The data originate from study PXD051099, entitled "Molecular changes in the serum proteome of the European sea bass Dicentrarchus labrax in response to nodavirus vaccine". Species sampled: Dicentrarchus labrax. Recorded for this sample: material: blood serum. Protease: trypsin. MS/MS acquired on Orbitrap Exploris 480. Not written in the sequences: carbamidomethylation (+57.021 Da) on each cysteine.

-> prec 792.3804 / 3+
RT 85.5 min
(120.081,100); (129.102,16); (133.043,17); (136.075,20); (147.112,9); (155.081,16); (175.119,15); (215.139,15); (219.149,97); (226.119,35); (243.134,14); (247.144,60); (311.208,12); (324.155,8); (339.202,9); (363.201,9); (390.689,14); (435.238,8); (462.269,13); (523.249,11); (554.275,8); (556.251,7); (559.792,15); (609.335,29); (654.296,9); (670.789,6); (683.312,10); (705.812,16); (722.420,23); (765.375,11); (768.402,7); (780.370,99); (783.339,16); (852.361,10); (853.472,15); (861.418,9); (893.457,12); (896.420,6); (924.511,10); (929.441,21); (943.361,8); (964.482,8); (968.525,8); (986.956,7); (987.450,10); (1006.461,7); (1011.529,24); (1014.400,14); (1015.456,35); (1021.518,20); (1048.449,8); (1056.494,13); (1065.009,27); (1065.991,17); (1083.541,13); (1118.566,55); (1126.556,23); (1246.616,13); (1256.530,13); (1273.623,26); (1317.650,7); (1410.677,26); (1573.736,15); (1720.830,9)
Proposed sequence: VFVGN(deam)HFYHFDSAMLFVTSR (almost certain)
PTMs: deamidation on N5; Elemental formula: C112H155N27O29S; Error: -0.5 ppm; Precursor neutral mass: 2374.119 Da; Stretches of unproven order: V1-F2, T18-S19
Fragment assignments: y1 (175.119); y3 (363.201); y4 (462.269); y5 (609.335); y6 (722.420); y7 (853.472); y8 (924.511); y9 (1011.529); y10 (1126.556); y11 (1273.623); y12 (1410.677); y13 (1573.736); y14 (1720.830); y15(2+) (929.441); y16(2+) (986.956); y17(2+) (1015.456); y18(2+) (1065.009); b2 (247.144); y17-H2O(2+) (1006.461); y18-NH3(2+) (1056.494); a2 (219.149); immonium F (120.081); immonium Y (136.075); y16(2+) isotope (987.450)